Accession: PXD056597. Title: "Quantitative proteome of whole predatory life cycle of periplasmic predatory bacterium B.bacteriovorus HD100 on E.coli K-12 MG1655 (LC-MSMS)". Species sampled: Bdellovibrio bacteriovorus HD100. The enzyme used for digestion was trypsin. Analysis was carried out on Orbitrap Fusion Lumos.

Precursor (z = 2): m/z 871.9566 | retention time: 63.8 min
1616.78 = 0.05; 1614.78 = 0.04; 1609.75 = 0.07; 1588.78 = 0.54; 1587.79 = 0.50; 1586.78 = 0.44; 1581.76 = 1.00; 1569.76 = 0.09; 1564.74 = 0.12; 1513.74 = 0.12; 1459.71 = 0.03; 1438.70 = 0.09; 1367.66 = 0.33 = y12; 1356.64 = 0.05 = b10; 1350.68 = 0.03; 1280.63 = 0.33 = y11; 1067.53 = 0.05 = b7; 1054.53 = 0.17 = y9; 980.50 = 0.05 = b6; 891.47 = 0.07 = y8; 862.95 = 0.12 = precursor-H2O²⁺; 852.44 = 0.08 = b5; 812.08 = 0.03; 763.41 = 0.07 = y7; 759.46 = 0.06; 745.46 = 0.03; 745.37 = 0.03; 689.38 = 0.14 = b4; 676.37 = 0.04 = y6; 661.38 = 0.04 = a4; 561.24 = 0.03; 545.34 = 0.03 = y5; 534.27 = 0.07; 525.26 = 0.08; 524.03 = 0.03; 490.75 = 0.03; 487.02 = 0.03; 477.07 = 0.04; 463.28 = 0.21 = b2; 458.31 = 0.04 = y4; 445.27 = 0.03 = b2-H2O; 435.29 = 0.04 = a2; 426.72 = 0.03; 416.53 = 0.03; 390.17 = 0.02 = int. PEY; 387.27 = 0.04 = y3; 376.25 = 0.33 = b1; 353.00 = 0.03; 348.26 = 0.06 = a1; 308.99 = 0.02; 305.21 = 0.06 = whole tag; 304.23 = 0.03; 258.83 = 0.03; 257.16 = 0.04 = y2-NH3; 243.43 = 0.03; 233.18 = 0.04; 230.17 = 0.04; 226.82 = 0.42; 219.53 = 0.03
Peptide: [TMTpro]-ASPEYQSMSALVR [very strong, 99%]
Mods: a TMTpro tag on the N-terminus
Chemical formula: C69[13C]7H124N18[15N]2O24S
Calculated monoisotopic mass: 1741.8994 Da
Precursor mass error: -0.4 ppm
Explained intensity: 36%
Bonds covered: 9 of 12
From protein: Sensory/regulatory protein RpfC (Bd3430, Q6MHV5)